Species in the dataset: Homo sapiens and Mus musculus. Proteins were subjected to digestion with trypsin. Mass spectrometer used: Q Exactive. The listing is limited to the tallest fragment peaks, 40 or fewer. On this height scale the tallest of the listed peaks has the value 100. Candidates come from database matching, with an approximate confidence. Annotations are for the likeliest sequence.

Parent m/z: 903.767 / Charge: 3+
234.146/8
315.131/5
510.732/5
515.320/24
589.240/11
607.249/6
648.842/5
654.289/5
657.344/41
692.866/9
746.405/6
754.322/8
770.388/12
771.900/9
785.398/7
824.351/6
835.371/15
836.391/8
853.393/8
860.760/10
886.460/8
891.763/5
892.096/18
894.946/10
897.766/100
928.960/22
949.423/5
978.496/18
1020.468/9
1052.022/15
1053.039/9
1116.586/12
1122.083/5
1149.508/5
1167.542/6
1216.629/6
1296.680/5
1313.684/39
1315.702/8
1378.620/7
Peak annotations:
897.77  prec-H2O³⁺
657.34  y13²⁺
1313.68  y13
928.96  y20²⁺
978.50  y21²⁺
835.37  b7-H2O
1052.02  y22²⁺
589.24  b5-H2O
860.76  y26³⁺
692.87  y14²⁺
1020.47  b10-H2O
771.90  y16²⁺
234.15  y2
853.39  b7
754.32  b6
1378.62  b14-H2O
1216.63  y12
607.25  b5
746.41  y7
654.29  b13-H2O²⁺
949.42  b9-H2O
1149.51  b11-H2O
315.13  internal-GGAE
510.73  b10-H2O²⁺
Proposed sequence: EPENHFVGGAEASAPGEAGRPLNSTSK
How sure: 90%
PTMs: none; Formula: C114H177N35O42; Theoretical neutral mass: 2708.2790 Da; Explained intensity: 71%; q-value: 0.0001; Protein match: SH3 and multiple ankyrin repeat domains protein 2 (SHANK2, Q9UPX8); Taxon: Homo sapiens; Residues whose order the peaks leave open: P2-H5, G8-E11, A12-S13, G16-R20, P21-T25, S26-K27